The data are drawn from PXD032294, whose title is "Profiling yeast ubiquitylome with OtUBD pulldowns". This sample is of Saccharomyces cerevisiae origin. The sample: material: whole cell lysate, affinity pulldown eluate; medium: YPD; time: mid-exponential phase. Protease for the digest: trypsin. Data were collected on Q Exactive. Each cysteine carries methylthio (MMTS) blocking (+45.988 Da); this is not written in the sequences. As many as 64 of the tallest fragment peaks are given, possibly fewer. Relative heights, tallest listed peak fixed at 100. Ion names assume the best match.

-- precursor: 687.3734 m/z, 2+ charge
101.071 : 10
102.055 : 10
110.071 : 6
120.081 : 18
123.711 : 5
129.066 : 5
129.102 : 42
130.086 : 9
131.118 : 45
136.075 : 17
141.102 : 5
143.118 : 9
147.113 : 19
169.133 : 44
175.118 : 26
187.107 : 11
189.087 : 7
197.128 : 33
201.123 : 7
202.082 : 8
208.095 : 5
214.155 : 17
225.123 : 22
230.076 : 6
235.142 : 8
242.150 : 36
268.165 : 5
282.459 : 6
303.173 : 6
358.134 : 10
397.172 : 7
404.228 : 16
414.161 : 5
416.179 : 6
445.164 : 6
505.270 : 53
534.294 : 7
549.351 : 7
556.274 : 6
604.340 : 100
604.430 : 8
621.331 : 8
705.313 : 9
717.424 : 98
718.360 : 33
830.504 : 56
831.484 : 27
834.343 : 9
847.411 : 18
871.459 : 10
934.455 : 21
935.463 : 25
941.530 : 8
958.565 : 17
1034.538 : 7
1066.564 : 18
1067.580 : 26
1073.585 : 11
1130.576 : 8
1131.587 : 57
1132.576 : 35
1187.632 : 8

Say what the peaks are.
175.118: y(1) +R, 303.173: y(2) +Q, 404.228: y(3) +T, 505.270: y(4) +T, 604.340: y(5) +V, 717.424: y(6) +I, 830.504: y(7) +L, 958.565: y(8) +Q, 1073.585: y(9) +D, 1187.632: y(10) +N, 187.107: b(2) +VS, 416.179: b(4) +ND, 941.530: y(8)-NH3, 358.134: internal NDQ, 445.164: internal SNDQ, 101.071: immonium Q

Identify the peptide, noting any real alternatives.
{"VSNDQLIVTTQR": "confident"}

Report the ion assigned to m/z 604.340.
The identity of the m/z 604.340 peak is y(5): the last 5 residues (VTTQR), charge 1+.

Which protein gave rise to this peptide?
Vacuolar membrane protein PEP3 (PEP3, P27801), residues 25 to 36.

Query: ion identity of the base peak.
m/z 604.340, ion y(5), the last 5 residues (VTTQR), charge 1+.